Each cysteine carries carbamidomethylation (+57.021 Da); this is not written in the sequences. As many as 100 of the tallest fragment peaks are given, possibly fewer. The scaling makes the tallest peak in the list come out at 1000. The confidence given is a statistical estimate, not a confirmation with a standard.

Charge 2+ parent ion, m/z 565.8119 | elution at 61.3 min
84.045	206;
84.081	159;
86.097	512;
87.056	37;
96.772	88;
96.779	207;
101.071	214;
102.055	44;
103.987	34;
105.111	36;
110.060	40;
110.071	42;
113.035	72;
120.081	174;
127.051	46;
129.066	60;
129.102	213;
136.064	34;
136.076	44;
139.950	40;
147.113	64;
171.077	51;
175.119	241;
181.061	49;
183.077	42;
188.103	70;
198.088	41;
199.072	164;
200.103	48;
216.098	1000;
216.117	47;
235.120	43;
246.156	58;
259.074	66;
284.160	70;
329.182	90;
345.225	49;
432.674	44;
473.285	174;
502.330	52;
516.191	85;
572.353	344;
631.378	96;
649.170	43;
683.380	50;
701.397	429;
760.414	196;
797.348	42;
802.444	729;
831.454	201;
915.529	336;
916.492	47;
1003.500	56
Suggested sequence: TNLTEVQVAR 0.99
Elemental formula: C47H83N15O17
Mass error: +0.1 ppm
Explained intensity: 65%
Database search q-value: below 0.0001
Residues the ladder does not order: T1-N2
Peak identities:
84.045: imm E-H2O
86.097: imm L/I
87.056: imm N
101.071: imm Q
102.055: imm E
175.119: y1
188.103: a2
198.088: b2-H2O
199.072: b2-NH3
216.098: b2
246.156: y2
329.182: b3
345.225: y3
473.285: y4
572.353: y5
683.380: y6-H2O
701.397: y6
802.444: y7
915.529: y8

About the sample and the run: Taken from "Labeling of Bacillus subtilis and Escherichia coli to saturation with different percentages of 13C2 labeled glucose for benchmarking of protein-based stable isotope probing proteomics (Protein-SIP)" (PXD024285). The study covers Escherichia coli and Bacillus subtilis subsp. subtilis 6051-HGW. Sample details: strain: K12; material: cells; medium: M9 minimal medium with glucose; treatment: glucose-2-13C labeling; dose: 0% 13C2 glucose (natural abundance). Protease used: trypsin. Spectra were acquired by HCD fragmentation; the instrument was Q Exactive Plus.